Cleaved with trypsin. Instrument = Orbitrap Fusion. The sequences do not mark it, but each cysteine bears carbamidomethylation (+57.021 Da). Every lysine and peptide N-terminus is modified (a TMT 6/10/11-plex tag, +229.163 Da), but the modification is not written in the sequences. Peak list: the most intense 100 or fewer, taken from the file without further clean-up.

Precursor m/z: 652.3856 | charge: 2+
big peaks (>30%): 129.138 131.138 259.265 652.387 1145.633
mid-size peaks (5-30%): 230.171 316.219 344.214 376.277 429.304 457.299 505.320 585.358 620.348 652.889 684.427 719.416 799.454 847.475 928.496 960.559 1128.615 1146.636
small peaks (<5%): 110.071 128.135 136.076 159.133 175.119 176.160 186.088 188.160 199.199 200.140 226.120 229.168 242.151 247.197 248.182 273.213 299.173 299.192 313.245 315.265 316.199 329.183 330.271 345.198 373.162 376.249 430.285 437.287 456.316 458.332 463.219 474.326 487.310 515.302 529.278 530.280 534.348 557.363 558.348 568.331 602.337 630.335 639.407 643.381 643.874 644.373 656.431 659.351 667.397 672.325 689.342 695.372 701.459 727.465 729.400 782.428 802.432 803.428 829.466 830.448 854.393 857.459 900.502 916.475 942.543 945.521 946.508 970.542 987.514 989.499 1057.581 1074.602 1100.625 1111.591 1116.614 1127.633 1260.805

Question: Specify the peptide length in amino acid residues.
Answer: 7 residues.

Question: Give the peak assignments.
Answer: 129.138 tag reporter, 652.387 parent++, 131.138 tag reporter, 230.171 intact tag, 344.214 b1, 505.320 y2, 585.358 b3, 799.454 b5, 457.299 b2, 376.277 y1, 620.348 y3, 719.416 y4, 429.304 a2, 847.475 y5, 960.559 y6, 652.889 parent++ iso1, 684.427 b4, 928.496 b6, 316.219 a1, 643.874 parent-NH3++, 830.448 y5-NH3, 557.363 a3, 487.310 y2-H2O, 829.466 y5-H2O, 656.431 a4, 782.428 b5-NH3, 900.502 a6, 242.151 IQ internal, 644.373 parent-NH3++ iso1, 643.381 parent-H2O++, 568.331 b3-NH3, 128.135 tag reporter, 602.337 y3-H2O, 942.543 y6-H2O, 667.397 b4-NH3

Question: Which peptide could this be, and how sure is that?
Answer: NIQVDEK, 0.99

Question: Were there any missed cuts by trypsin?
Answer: No site was missed.

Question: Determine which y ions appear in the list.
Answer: y1, y2, y3, y4, y5 and y6.

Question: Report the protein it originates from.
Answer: Signal recognition particle protein (ffh, P37105), residues 365 to 371.